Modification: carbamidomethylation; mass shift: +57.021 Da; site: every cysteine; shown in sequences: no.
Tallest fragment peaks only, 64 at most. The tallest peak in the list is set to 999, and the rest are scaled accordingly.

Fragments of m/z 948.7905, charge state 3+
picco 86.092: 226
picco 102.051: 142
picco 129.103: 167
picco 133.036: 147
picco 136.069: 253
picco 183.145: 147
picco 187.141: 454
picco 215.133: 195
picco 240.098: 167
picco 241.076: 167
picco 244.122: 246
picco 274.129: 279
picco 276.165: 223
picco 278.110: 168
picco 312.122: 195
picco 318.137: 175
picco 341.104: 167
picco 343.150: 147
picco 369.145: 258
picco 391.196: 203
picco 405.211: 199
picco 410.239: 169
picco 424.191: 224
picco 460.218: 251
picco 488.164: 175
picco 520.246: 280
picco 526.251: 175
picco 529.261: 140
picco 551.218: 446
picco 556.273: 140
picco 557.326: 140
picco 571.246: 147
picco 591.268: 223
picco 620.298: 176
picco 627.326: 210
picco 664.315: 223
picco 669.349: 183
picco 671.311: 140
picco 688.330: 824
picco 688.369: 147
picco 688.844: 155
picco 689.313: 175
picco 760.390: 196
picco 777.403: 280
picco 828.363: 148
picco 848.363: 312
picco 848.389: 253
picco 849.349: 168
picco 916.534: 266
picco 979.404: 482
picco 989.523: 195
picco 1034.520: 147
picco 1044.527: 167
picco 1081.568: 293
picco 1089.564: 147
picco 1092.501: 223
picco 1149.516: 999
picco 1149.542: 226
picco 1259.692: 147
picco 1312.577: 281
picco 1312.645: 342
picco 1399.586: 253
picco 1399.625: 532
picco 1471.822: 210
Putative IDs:
1. YNLCIIPIGGGTSVSYGLMCPADETR (confidence 0.99)
PTMs: only the fixed ones
Formula: C122H194N32O40S3
Mass error: +7.2 ppm
Bond coverage: 16 of 25
Source protein: Alkyldihydroxyacetonephosphate synthase, peroxisomal (AGPS, O00116)
Organism: Homo sapiens
Precursor neutral mass: 2843.350 Da
Order not shown by the fragments: Y1-N2, P7-V14, T25-R26
Marked peaks: y2+ = 276.165 | b2+ = 278.110 | b3+ = 391.196 | y3+ = 405.211 | y4+ = 520.246 | b4+ = 551.218 | y5+ = 591.268 | b5+ = 664.315 | y6-NH3+ = 671.311 | y6+ = 688.330 | b6+ = 777.403 | y7+ = 848.363 | y8+ = 979.404 | y9+ = 1092.501 | y10+ = 1149.516 | y11+ = 1312.577 | y12+ = 1399.586

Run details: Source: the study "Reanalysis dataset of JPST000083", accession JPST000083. The sample analysed here came from Homo sapiens. Sample conditions: strain: 414C2 induced pluripotent stem cell line; material: cells. The digestion used trypsin. Which instrument? TripleTOF 5600.